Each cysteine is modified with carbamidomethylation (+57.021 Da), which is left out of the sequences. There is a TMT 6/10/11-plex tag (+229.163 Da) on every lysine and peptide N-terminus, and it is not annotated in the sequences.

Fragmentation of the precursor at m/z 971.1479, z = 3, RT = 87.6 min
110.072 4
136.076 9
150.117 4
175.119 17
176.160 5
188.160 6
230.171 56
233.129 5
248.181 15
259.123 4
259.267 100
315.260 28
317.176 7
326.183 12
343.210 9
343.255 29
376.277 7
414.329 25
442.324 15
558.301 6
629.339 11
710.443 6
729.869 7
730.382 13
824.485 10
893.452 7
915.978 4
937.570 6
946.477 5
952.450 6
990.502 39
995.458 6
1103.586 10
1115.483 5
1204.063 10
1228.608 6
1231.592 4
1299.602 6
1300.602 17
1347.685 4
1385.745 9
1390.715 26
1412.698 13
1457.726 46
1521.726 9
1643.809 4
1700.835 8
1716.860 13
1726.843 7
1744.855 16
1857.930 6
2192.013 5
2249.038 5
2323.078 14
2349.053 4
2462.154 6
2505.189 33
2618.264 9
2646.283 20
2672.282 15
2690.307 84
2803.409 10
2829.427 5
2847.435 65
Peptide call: IVM[Oxidation]GQNLYGYDWTLPYTAGGTPAR and a sodium ion in place of a proton (+21.982 Da), position not fixed by the fragments, fairly confident, 90%
Observed mass: 2910.422 Da
Labelled peaks: 136.076 imm(Y), 175.119 y1, 230.171 whole tag, 315.260 a1, 326.183 y3-NH3, 343.210 y3, 343.255 b1, 414.329 a2, 442.324 b2, 558.301 y6, 629.339 y7, 710.443 b5-CH4SO, 730.382 y8, 824.485 b6-CH4SO, 893.452 y9, 937.570 b7-CH4SO, 990.502 y10, 1103.586 y11, 1390.715 y13, 1457.726 b11-CH4SO, 1521.726 b11, 1643.809 b12-CH4SO, 1744.855 b13-CH4SO, 1857.930 b14-CH4SO, 2249.038 y20-NH3, 2323.078 y21, 2505.189 y23-CH4SO

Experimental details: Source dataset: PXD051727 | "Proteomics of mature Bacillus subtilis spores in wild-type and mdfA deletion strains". The specimen is from Bacillus subtilis PY79. The study asks how metabolic differentiation during sporulation, which depends on the mdfA (yjbA) gene, affects the proteome of mature Bacillus subtilis spores. Wild-type and mdfA deletion spores were labelled with two TMT10plex tags (129C and 130N), combined, and split into eight high-pH reversed-phase fractions. The sample: strain: PY79; material: mature spores; extract: high pH reversed-phase peptide fraction; fraction: 6. Enzyme used for proteolysis: trypsin. The instrument was Orbitrap Fusion.